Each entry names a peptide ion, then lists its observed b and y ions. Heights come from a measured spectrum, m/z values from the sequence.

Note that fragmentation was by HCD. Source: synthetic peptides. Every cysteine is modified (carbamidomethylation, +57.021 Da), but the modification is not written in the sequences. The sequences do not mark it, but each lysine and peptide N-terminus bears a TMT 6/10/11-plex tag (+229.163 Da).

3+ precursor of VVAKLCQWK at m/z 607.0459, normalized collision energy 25
329.239	38	b1
376.276	25	y1
428.307	14	b2
428.805	22	b4^2
485.347	40	b5^2
499.344	8	b3
562.355	29	y2
565.362	40	b6^2
629.391	43	b7^2
660.897	18	y6^2
690.414	21	y3
696.415	36	y7^2
722.431	16	b8^2
745.950	100	y8^2
850.444	21	y4
963.528	13	y5

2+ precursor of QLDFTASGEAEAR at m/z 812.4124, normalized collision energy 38
175.119	54	y1
246.156	100	y2
446.236	39	y4
586.340	53	b3
632.300	9	y6
719.332	12	y7
733.408	32	b4
790.369	23	y8
834.456	25	b5
891.417	26	y9
905.493	23	b6
992.525	6	b7
1038.485	21	y10
1049.547	15	b8
1153.512	13	y11
1178.589	18	b9
1249.626	11	b10
1266.596	12	y12
1378.669	10	b11
1449.706	11	b12

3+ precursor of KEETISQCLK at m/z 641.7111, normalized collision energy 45
294.218	8	b1^2
358.739	36	b2^2
376.276	100	y1
423.260	80	b3^2
473.784	56	b4^2
489.360	40	y2
530.326	14	b5^2
573.842	13	b6^2
587.428	15	b1
637.871	5	b7^2
649.390	37	y3
716.471	15	b2
774.429	5	b9^2
777.449	10	y4
845.513	26	b3
864.481	27	y5
946.561	24	b4
1059.645	5	b5
1146.677	5	b6

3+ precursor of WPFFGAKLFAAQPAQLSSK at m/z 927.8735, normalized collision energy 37
376.276	27	y1
416.250	100	b1
463.308	33	y2
480.290	2	y7^2
513.302	3	b2
550.340	55	y3
646.881	22	b7^2
660.371	11	b3
663.424	33	y4
703.423	18	b8^2
776.958	28	b9^2
791.482	21	y5
807.439	8	b4
812.476	26	b10^2
847.995	22	b11^2
862.520	14	y6
864.461	5	b5
912.024	25	b12^2
924.061	3	y13^2
935.498	7	b6
959.572	99	y7
988.091	5	y15^2
996.069	3	b14^2
1060.098	3	b15^2
1061.625	4	y16^2
1087.631	10	y8
1135.159	2	y17^2
1158.668	14	y9
1183.685	27	y18^2
1229.705	12	y10
1292.756	6	b7
1376.774	10	y11
1405.840	4	b8
1489.858	5	y12
1552.908	4	b9
1623.945	3	b10
1694.982	3	b11
1823.041	2	b12

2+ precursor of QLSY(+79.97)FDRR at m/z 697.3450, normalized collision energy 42
175.119	100	y1
297.161	4	y4^2
331.220	35	y2
358.229	58	b1
471.313	22	b2
558.345	17	b3
801.375	7	b4
948.443	4	b5
1063.470	17	b6

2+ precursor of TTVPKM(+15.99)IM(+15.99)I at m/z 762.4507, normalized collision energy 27
279.137	6	y2
331.218	34	b1
392.221	3	y3
432.266	24	b2
493.326	10	b5^2
497.287	5	y6^2
531.334	100	b3
539.257	2	y4
566.844	18	b6^2
623.386	50	b7^2
696.903	60	b8^2
993.567	37	y6
1092.636	3	y7
1193.683	5	y8
1245.764	2	b7

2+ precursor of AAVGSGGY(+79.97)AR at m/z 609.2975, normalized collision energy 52
175.119	100	y1
246.156	17	y2
301.207	88	b1
372.244	93	b2
471.313	34	b3
528.334	23	b4
546.207	3	y4
603.229	10	y5
615.366	14	b5
672.388	11	b6
690.261	7	y6
729.409	25	b7
747.282	7	y7